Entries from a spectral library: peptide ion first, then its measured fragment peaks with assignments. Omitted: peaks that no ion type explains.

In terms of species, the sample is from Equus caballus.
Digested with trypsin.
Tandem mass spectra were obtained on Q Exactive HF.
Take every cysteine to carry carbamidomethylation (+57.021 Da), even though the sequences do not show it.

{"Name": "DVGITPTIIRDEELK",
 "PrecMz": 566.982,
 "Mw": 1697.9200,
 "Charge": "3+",
 "ions": [[130.086,11,"y1-NH3"],[147.113,20,"y1"],[187.108,100,"a2"],[215.103,20,"b2"],[260.197,17,"y2"],[272.124,10,"b3"],[607.342,8,"y10 2+"],[657.863,3,"y11 2+"],[902.496,7,"y7"],[1213.689,16,"y10"]]}
Probability correct: 99%